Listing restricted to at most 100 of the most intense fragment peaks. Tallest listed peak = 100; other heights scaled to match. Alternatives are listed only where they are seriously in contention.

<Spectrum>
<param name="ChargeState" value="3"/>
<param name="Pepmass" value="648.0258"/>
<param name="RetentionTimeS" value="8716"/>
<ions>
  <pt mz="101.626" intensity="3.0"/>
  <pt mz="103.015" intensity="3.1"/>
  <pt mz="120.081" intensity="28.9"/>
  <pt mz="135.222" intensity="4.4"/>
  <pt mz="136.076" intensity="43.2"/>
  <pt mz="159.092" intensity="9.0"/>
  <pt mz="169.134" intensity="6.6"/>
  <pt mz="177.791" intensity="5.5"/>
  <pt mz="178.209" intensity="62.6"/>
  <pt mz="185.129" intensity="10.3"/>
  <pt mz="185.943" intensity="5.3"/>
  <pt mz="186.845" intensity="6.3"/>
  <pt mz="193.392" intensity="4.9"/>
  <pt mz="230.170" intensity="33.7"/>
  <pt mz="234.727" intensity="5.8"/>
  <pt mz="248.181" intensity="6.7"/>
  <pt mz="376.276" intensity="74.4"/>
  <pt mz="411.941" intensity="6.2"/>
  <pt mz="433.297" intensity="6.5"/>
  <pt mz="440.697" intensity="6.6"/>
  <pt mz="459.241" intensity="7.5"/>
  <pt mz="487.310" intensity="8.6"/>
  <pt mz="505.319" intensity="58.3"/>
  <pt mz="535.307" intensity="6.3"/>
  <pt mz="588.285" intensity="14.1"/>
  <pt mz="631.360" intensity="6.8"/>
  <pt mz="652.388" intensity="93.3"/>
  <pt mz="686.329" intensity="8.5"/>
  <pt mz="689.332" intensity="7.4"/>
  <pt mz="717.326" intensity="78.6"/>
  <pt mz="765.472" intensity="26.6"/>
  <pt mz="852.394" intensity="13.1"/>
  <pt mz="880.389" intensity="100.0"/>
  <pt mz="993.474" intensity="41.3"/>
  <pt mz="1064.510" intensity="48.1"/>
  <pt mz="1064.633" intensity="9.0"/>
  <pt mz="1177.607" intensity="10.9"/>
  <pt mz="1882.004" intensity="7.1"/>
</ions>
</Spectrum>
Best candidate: (tmt)-NDEEYLALIFEK(tmt) (firm)
Modified residues: a TMT 6/10/11-plex tag on the N-terminus and a TMT 6/10/11-plex tag on K12; Calculated mass: 1941.0501 Da; Mass error: +2.8 ppm; Share of listed intensity explained: 78%; Cleavages seen: 10 of 11; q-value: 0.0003; Protein: Sulfhydryl oxidase (QSOX1, A0ABI7WBG7); Protein positions: 283-294; Organism: Felis catus; Precursor neutral mass: 1941.056 Da; Stretches of unproven order: N1-D2
Ions assigned: 120.081 = immonium F, 136.076 = immonium Y, 185.129 = internal-LA, 230.170 = cleaved tag, 376.276 = y1, 459.241 = b2, 487.310 = y2-H2O, 505.319 = y2, 588.285 = b3, 652.388 = y3, 689.332 = a4, 717.326 = b4, 765.472 = y4, 852.394 = a5, 880.389 = b5, 993.474 = b6, 1064.510 = b7

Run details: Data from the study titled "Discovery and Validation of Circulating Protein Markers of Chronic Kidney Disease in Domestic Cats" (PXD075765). Origin (species): Felis catus. Digested with trypsin. Instrument of acquisition: Orbitrap Fusion Lumos.